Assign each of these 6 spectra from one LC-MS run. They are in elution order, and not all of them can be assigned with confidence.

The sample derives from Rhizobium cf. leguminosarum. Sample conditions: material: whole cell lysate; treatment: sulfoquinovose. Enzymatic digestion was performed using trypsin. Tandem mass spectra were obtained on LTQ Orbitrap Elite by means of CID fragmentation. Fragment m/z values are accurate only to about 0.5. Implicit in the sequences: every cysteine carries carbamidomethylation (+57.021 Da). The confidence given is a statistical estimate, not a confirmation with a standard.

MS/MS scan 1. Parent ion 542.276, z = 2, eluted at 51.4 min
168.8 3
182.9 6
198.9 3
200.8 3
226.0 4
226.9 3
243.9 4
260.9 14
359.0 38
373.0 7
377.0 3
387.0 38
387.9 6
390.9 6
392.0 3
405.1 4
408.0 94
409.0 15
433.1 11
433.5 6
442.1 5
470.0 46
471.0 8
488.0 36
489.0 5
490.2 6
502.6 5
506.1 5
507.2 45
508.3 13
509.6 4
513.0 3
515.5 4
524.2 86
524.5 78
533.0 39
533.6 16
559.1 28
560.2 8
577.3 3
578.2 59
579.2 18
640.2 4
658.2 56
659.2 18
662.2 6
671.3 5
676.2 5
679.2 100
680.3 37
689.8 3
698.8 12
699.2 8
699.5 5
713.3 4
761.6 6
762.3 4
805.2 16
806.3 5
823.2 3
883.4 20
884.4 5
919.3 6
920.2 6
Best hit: EAGFTAVFNK
Estimated confidence: very strong
Peak assignments: 260.9 [y2], 408.0 [y3], 507.2 [y4], 578.2 [y5], 679.2 [y6], 883.4 [y8], 442.1 [y8²⁺], 405.1 [b4], 506.1 [b5], 577.3 [b6], 676.2 [b7], 243.9 [y2-NH3], 490.2 [y4-NH3], 662.2 [y6-NH3], 433.1 [y8-H2O²⁺], 182.9 [b2-H2O], 387.0 [b4-H2O], 488.0 [b5-H2O], 559.1 [b6-H2O], 658.2 [b7-H2O], 805.2 [b8-H2O], 919.3 [b9-H2O], 377.0 [a4], 533.0 [prec-H2O²⁺], 387.9 [b4-H2O M+1], 409.0 [y3 M+1], 489.0 [b5-H2O M+1], 508.3 [y4 M+1], 560.2 [b6-H2O M+1], 579.2 [y5 M+1], 659.2 [b7-H2O M+1], 680.3 [y6 M+1], 806.3 [b8-H2O M+1], 884.4 [y8 M+1]

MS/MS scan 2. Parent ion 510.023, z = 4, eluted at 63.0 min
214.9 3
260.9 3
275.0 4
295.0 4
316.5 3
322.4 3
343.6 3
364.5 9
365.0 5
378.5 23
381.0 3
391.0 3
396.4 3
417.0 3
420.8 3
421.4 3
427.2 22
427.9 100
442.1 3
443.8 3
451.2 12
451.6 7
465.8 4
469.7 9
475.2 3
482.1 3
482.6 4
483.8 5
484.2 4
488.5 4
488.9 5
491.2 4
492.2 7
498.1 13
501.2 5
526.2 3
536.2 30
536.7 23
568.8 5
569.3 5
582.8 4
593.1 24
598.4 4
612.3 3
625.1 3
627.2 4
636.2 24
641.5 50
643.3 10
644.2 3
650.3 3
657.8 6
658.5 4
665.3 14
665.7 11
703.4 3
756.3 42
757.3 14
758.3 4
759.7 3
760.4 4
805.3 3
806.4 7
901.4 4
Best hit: MERPELPIGLPGDIEDKK
Estimated confidence: very strong
Peak assignments: 901.4 [y8], 451.2 [y8²⁺], 536.2 [y10²⁺], 593.1 [y11²⁺], 641.5 [y12²⁺], 636.2 [y17³⁺], 643.3 [b5], 756.3 [b6], 378.5 [b6²⁺], 427.2 [b7²⁺], 644.2 [b5 M+1], 757.3 [b6 M+1]

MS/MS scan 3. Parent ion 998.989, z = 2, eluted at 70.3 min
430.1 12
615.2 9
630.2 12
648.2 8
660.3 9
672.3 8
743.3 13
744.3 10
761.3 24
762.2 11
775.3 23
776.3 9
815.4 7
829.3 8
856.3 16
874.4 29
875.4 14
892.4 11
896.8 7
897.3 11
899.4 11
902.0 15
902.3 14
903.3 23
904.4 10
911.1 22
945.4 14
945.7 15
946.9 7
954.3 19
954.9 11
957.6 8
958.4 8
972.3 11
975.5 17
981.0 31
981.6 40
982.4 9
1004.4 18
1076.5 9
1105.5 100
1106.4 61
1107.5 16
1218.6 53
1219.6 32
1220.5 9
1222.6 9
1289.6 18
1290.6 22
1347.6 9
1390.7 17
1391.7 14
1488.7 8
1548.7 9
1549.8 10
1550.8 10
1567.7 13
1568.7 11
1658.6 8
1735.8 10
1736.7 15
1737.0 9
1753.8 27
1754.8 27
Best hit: LSFTGTTAITTQCGQWPK
Estimated confidence: very strong
Peak assignments: 430.1 [y3], 615.2 [y5], 775.3 [y6], 903.3 [y7], 1004.4 [y8], 1105.5 [y9], 1218.6 [y10], 1289.6 [y11], 1390.7 [y12], 1548.7 [y14], 892.4 [b9], 1222.6 [b12], 1567.7 [b15], 1753.8 [b16], 761.3 [b8-H2O], 874.4 [b9-H2O], 975.5 [b10-H2O], 1076.5 [b11-H2O], 1549.8 [b15-H2O], 1735.8 [b16-H2O], 1736.7 [b16-NH3], 762.2 [b8-H2O M+1], 776.3 [y6 M+1], 875.4 [b9-H2O M+1], 904.4 [y7 M+1], 1106.4 [y9 M+1], 1219.6 [y10 M+1], 1391.7 [y12 M+1], 1550.8 [b15-H2O M+1], 1568.7 [b15 M+1], 1754.8 [b16 M+1]

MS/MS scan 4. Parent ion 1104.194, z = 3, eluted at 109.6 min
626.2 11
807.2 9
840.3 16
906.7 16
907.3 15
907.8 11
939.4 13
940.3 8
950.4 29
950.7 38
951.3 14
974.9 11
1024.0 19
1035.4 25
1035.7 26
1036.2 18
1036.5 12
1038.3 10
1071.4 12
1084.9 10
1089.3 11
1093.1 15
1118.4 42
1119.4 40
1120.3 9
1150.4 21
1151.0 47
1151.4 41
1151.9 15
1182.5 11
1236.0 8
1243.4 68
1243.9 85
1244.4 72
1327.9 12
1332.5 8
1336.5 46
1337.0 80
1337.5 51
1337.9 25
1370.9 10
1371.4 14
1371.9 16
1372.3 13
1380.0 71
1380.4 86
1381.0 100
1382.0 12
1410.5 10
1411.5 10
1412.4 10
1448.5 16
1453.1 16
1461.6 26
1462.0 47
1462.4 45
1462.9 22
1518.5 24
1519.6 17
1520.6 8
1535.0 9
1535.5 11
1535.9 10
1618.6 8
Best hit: AGLFYSWWDDGLSGETDDIGSVVTLHNSIR
Estimated confidence: weak
Competing matches: AGLFYSWWDDGLSGETDDIGSVVTLHNSLR (weak)
The sequence fits with Ile and with Leu.
Peak assignments (best match): 626.2 [y5], 840.3 [y7], 939.4 [y8], 1182.5 [y11], 907.3 [y17²⁺], 1035.7 [y20²⁺], 1093.1 [y21²⁺], 1151.0 [y22²⁺], 1243.9 [y23²⁺], 1337.0 [y24²⁺], 1380.4 [y25²⁺], 1462.0 [y26²⁺], 974.9 [y26³⁺], 1535.5 [y27²⁺], 1024.0 [y27³⁺], 1236.0 [b23²⁺], 950.7 [y18²⁺ or b17²⁺], 940.3 [y8 M+1]

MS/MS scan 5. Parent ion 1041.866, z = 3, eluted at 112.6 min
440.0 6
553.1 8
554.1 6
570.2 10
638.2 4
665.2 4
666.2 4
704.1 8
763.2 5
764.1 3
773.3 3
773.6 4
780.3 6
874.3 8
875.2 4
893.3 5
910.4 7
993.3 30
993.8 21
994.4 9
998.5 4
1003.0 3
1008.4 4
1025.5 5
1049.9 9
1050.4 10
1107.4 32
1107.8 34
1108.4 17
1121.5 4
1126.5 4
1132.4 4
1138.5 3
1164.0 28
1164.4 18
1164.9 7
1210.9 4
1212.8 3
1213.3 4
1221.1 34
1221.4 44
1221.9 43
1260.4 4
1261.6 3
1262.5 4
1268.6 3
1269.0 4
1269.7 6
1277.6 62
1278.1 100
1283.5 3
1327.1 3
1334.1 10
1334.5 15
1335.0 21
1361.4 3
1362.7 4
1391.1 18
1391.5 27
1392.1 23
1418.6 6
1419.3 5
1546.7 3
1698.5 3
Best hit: TGALNILNLDLPVEDWVKEEGIGEDDIR
Estimated confidence: very strong
Peak assignments: 704.1 [y6], 874.3 [y8], 1132.4 [y10], 1260.4 [y11], 773.3 [y13²⁺], 993.3 [y17²⁺], 1050.4 [y18²⁺], 1107.8 [y19²⁺], 1164.0 [y20²⁺], 1221.4 [y21²⁺], 1278.1 [y22²⁺], 1334.1 [y23²⁺], 1391.5 [y24²⁺], 570.2 [b6], 910.4 [b9], 1025.5 [b10], 1138.5 [b11], 1418.6 [b26²⁺], 1268.6 [y22-H2O²⁺], 440.0 [b5-NH3], 553.1 [b6-NH3], 666.2 [b7-NH3], 780.3 [b8-NH3], 1008.4 [b10-NH3], 1121.5 [b11-NH3], 875.2 [y8 M+1]

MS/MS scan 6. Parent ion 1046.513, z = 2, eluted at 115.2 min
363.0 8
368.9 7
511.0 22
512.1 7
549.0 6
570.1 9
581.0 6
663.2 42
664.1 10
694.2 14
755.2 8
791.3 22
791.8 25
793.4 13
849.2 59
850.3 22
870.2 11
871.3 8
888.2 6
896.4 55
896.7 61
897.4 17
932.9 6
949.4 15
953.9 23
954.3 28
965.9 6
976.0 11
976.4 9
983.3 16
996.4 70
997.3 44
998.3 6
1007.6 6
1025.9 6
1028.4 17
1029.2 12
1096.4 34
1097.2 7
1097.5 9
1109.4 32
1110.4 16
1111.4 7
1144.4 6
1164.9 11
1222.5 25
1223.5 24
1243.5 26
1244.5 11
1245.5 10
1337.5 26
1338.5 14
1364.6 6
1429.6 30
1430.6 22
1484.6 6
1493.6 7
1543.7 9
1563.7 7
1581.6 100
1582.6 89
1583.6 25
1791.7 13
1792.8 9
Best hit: GQDPLPFDLLFWNADSTR
Estimated confidence: very strong
Peak assignments: 363.0 [y3], 549.0 [y5], 663.2 [y6], 849.2 [y7], 996.4 [y8], 1109.4 [y9], 1222.5 [y10], 1337.5 [y11], 1484.6 [y12], 1581.6 [y13], 791.8 [y13²⁺], 1791.7 [y15], 896.7 [y15²⁺], 954.3 [y16²⁺], 511.0 [b5], 755.2 [b7], 870.2 [b8], 983.3 [b9], 1096.4 [b10], 1243.5 [b11], 1429.6 [b12], 1543.7 [b13], 1563.7 [y13-H2O], 512.1 [b5 M+1], 664.1 [y6 M+1], 850.3 [y7 M+1], 871.3 [b8 M+1], 997.3 [y8 M+1], 1110.4 [y9 M+1], 1244.5 [b11 M+1], 1338.5 [y11 M+1], 1430.6 [b12 M+1], 1582.6 [y13 M+1], 1792.8 [y15 M+1]